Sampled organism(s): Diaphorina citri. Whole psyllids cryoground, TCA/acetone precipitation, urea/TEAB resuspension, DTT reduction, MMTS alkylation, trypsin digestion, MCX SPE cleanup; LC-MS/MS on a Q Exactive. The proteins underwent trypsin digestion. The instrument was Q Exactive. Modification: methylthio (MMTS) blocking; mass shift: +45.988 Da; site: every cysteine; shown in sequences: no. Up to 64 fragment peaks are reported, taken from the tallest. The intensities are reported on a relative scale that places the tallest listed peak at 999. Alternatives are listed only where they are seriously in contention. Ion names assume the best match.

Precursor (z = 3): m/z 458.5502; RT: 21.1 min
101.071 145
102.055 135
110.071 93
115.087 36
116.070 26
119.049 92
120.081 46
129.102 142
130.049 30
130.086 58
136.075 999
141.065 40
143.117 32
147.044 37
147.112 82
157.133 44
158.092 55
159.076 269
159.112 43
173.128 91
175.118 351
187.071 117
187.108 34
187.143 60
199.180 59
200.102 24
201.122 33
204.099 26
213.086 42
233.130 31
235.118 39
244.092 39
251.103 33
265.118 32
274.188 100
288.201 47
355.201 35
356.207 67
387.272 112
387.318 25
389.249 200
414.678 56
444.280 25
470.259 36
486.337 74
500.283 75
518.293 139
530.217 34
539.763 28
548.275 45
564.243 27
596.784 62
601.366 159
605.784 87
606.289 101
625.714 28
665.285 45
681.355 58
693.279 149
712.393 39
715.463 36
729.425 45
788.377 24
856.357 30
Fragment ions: 175.118 y1 +R | 288.201 y2 +L | 389.249 y3 +T | 518.293 y4 +E | 681.355 y5 +Y | 548.275 y8^2 +REE | 605.784 y9^2 +D | 564.243 b4 | 693.279 b5 +E | 856.357 b6 +Y | 158.092 y1-NH3 | 500.283 y4-H2O | 539.763 y8-NH3^2 | 596.784 y9-H2O^2 | 251.103 a2 | 665.285 a5 | 530.217 int(DREE) | 102.055 imm E | 136.075 imm Y | 606.289 y9^2 isotope
Rank 1: YDREEYETLR
Confidence: firm
Alternative assignments: none close
Error: +2.1 ppm | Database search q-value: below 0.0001 | Measured neutral mass: 1372.629 Da